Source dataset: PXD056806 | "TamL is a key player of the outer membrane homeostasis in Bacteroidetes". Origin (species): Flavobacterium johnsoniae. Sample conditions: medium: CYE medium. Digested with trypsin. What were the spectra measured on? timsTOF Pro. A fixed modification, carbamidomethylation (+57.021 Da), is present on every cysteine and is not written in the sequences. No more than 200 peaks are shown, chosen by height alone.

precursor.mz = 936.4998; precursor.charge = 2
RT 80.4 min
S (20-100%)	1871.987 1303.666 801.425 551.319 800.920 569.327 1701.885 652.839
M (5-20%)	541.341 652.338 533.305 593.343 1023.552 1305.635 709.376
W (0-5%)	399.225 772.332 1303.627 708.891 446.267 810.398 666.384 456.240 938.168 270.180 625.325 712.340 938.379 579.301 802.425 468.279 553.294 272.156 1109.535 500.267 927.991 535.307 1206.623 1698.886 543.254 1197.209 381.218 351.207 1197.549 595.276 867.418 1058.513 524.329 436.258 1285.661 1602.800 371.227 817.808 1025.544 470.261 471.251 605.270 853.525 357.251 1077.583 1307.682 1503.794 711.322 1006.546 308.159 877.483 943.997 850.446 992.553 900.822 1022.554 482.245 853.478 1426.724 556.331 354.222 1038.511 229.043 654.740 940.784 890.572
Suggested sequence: AVTPSIPEVQQEFASLR [0.99]
Formula: C83H134N22O27; Monoisotopic mass: 1870.9789 Da; Mass error: +3.3 ppm; Explained intensity: 67%; Source protein: Ferritin (SAMN05444388_109126, A0A1M5S586); Protein positions: 77-93; Taxon: Flavobacterium johnsoniae; Measured neutral mass: 1870.985 Da; Cleavage: one end was not made by the enzyme; Residues whose order the peaks leave open: A1-V2, V9-Q10, Q11-E12, A14-R17
Fragment assignments: 1871.987 (precursor), 1303.666 (y11), 801.425 (y14++ isotope), 551.319 (b6-H2O), 800.920 (y14++), 569.327 (b6), 1701.885 (y15), 652.338 (y11++), 593.343 (y5), 399.225 (TPSI internal), 708.891 (y12++), 446.267 (y4), 666.384 (b7), 456.240 (b5), 272.156 (b3), 927.991 (precursor-NH3++), 1206.623 (y10), 351.207 (b4-H2O), 1285.661 (y11-H2O), 1077.583 (y9), 1503.794 (y13), 850.446 (y7), 1022.554 (b10), 1426.724 (b13)